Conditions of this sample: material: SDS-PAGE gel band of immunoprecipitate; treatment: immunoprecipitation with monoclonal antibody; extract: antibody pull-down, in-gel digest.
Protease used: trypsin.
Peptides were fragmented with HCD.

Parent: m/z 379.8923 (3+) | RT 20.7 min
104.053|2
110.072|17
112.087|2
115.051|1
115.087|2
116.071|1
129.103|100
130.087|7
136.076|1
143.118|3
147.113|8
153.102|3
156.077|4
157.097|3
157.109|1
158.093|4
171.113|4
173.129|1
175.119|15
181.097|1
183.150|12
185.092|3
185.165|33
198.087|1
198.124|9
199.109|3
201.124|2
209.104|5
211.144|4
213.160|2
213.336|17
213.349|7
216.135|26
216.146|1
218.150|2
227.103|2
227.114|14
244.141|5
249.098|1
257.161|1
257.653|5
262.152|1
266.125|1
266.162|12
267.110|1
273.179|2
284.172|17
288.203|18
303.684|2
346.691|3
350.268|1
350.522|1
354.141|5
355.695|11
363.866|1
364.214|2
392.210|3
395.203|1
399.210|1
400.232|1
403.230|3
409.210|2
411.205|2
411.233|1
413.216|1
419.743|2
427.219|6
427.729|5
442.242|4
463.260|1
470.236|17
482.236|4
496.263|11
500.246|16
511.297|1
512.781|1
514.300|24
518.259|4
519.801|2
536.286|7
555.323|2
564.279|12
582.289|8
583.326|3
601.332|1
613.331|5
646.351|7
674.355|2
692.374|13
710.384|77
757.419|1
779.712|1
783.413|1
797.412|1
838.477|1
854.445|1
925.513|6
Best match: VISKPISEHK (near certain)
PTMs: none | Calculated mass: 1136.6554 Da | Taxon: Homo sapiens | Precursor neutral mass: 1136.655 Da | Residues whose order the peaks leave open: none
Assigned peaks:
110.072 immonium H
129.103 y1-H2O
130.087 y1-NH3
147.113 y1
185.165 a2
213.160 b2
266.162 y2-H2O
284.172 y2
346.691 y6-H2O++
354.141 int. SEH
355.695 y6++
395.203 y3-H2O
411.233 y7-NH3++
413.216 y3
419.743 y7++
427.219 int. PISE
463.260 y8++
482.236 y4-H2O
500.246 y4
519.801 y9++
564.279 int. PISEH
613.331 y5
692.374 y6-H2O
710.384 y6
838.477 y7
925.513 y8